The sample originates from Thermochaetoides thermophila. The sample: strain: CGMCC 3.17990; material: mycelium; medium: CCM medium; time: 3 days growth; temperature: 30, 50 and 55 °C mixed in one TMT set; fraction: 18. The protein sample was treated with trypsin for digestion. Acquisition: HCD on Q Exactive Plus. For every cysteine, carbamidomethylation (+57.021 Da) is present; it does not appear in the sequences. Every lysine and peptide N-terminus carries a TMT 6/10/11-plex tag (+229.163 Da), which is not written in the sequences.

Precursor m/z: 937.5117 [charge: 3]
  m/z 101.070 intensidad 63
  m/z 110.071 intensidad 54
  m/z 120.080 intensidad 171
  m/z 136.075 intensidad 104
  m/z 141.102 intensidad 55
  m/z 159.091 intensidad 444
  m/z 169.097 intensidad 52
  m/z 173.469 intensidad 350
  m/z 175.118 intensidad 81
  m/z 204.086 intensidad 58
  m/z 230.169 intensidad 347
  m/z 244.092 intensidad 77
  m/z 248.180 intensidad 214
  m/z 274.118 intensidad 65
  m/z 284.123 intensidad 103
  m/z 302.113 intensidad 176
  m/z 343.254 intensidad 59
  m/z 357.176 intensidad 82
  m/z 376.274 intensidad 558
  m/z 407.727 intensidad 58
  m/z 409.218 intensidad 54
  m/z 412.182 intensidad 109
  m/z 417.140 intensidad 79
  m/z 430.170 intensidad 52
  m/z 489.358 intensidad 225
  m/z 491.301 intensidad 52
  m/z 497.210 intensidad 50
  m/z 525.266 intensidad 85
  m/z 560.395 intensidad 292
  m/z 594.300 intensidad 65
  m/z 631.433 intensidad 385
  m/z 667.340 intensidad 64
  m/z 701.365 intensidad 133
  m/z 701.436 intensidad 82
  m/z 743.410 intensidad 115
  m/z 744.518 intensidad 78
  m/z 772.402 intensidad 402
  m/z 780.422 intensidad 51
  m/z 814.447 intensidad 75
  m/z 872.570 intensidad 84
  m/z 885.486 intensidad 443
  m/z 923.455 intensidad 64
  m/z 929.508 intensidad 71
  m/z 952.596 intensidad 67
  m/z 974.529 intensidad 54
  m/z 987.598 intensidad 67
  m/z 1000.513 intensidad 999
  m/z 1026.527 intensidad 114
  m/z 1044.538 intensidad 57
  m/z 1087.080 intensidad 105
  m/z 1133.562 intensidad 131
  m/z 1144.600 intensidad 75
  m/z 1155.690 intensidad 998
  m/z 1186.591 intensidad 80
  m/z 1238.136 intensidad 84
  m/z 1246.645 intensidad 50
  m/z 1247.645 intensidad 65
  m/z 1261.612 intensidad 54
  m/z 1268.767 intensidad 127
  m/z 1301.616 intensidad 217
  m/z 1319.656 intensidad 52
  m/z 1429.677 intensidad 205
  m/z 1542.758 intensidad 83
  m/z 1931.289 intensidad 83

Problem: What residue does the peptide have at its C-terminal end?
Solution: That is lysine (K).

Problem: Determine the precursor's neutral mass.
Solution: From (m/z − 1.00728) × 3 we get 2809.513 Da.

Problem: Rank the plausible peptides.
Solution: LDENALDWDQIIPADQLAAIK (confidence 0.99)

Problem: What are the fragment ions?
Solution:
376.27,y1
489.36,y2
560.40,y3
631.43,y4
744.52,y5
872.57,y6
987.60,y7
1155.69,y9
1268.77,y10
343.25,b1
701.37,b4
772.40,b5
885.49,b6
1000.51,b7
1186.59,b8
1301.62,b9
1429.68,b10
1542.76,b11
141.10,PA-CO internal
169.10,PA internal
244.09,EN internal
274.12,DW-CO internal
284.12,PAD internal
302.11,DW internal
357.18,DQI internal
412.18,PADQ internal
417.14,DWD internal
430.17,WDQ internal
525.27,PADQL internal
101.07,imm(Q)
159.09,imm(W)
230.17,tag ion